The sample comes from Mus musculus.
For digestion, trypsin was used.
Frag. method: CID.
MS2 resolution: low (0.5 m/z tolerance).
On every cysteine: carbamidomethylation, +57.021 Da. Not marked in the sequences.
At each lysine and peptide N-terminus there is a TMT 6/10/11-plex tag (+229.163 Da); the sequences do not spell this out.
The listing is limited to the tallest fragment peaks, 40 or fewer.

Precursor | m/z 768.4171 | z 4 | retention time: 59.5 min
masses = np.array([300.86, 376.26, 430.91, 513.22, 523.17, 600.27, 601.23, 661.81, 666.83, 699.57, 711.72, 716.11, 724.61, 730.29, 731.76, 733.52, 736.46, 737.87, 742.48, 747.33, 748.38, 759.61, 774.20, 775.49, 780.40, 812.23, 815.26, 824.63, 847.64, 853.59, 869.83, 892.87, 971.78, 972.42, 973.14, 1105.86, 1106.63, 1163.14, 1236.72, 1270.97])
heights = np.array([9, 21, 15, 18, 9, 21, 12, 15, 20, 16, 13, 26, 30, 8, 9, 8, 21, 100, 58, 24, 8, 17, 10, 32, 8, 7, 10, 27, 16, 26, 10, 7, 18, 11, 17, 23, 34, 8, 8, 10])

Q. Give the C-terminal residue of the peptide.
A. K, lysine.

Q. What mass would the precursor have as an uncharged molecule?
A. Computed: 3069.639 Da. Method: (m/z − 1.00728) × 4.

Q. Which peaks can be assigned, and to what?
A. y1 +K 376.26, y2 +H 513.22, y3 +S 600.27, y3^2+ 300.86, y4 +F 747.33, y11^2+ 812.23, y12^2+ +D 869.83, b6^2+ 666.83, b7^2+ +D 724.61, b11^3+ 661.81, b12^3+ +L 699.57, b14^3+ +DL 775.49, b15^3+ +F 824.63, y4-17 730.29, b4^2+ or y5^2+ 430.91, y14^3+ or b13^3+ 737.87, b9^2+ or b16^3+ 853.59, y14^2+ or b13^2+ 1105.86, y4 M+1 748.38

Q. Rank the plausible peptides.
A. GESKKDDEENYLDLFSHK (99%)